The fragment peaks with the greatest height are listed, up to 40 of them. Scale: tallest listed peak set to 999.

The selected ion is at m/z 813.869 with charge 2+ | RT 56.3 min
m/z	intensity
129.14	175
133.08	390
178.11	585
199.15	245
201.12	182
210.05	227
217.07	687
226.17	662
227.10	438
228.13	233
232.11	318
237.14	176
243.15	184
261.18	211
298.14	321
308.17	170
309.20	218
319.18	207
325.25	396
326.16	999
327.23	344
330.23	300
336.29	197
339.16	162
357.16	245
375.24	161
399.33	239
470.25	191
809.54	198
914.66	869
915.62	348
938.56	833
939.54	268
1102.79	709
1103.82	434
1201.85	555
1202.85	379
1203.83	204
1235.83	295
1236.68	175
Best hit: VHVSEEGAEPEAMLE
How sure: fairly high
Next best: none
Modified residues: none
Formula: C68H107N17O27S
Monoisotopic mass: 1625.7243 Da
Explained intensity: 17%
Cleavages seen: 5 of 14
Neutral mass: 1625.723 Da
Specificity: one end was not made by the enzyme
Order taken from the database: V1-H2, S4-A8, P10-M13, L14-E15
Peak annotations:
| m/z | ion |
|---|---|
| 261.18 | y2 +LE |
| 237.14 | b2 +VH |
| 336.29 | b3 +V |
| 809.54 | b8 |
| 938.56 | b9 +E |
| 243.15 | y2-18 |
| 319.18 | b3-17 |
| 308.17 | a3 |
| 939.54 | b9 13C |

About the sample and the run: Peptides were generated by digestion with trypsin. The spectra were recorded with HCD fragmentation. Fragment masses are of low resolution, good to about 0.5 m/z.